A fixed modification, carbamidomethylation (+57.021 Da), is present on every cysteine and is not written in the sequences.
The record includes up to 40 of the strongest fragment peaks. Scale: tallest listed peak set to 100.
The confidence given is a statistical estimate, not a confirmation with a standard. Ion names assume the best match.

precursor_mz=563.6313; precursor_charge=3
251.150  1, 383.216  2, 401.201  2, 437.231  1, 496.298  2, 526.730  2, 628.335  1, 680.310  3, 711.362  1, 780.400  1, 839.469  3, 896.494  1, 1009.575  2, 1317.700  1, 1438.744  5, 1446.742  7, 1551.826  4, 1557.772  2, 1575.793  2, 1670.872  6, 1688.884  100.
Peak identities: 383.216 [y3 +AHR], 496.298 [y4 +I], 839.469 [y6 +EK[hydroxyisobutyryl]], 896.494 [y7 +G], 1009.575 [y8 +L], 1438.744 [y11 +WEN], 1551.826 [y12 +L], 251.150 [b2 +HL], 437.231 [b3 +W], 680.310 [b5 +EN], 711.362 [y11-NH3++], 1688.884 [precursor]
Candidate sequences:
  HLWENLGEK[hydroxyisobutyryl]IAHR | 0.85
Modified residues: hydroxyisobutyrylation on K9 | Precursor error: -4.4 ppm | Share of listed intensity explained: 85% | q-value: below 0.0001 | Source protein: Microtubule-actin cross-linking factor 1, isoforms 6/7 (Macf1, Q69ZZ9) | Observed mass: 1687.872 Da | Order not fixed by the main ion series: E4-N5, E8-K9, A11-R13

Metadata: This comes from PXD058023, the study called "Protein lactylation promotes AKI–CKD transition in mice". Organism of origin: Mus musculus. Sample conditions: material: kidney. Digestion protease: trypsin. The data come from timsTOF Pro. Processing: isotope clusters collapsed and converted to charge 1; other peaks left as measured.